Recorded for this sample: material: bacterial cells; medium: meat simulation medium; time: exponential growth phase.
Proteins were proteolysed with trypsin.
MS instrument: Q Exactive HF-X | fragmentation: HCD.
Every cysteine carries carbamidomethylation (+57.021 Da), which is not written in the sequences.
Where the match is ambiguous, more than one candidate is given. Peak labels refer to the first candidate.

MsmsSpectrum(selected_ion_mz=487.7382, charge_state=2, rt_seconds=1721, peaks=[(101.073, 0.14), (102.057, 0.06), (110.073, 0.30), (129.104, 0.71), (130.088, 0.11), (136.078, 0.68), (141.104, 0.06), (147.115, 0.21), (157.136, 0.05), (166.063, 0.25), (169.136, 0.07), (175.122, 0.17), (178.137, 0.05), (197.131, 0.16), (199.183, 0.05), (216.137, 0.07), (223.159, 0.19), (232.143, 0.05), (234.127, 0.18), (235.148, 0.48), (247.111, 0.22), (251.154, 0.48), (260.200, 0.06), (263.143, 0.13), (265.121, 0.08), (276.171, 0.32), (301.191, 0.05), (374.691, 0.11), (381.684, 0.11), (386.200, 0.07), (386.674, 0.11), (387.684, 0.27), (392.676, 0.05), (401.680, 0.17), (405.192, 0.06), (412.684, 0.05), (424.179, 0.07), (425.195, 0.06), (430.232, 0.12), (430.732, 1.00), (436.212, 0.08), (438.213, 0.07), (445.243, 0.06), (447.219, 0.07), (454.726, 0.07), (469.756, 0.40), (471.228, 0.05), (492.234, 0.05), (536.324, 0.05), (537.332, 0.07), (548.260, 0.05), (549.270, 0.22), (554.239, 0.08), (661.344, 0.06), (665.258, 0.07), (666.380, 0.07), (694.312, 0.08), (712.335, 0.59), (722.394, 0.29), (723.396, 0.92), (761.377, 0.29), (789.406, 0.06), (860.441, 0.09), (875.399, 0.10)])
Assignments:
136.078 Y immonium
175.122 y1+
235.148 a2+
263.143 b2+
276.171 y2+
549.270 y5+
712.335 y6+
875.399 y7+
Ranked matches:
#1 VYYGTDTR [secure, 99%]
Formula: C43H63N11O15; Theoretical neutral mass: 973.4505 Da; Precursor mass error: +11.6 ppm; Share of listed intensity explained: 23%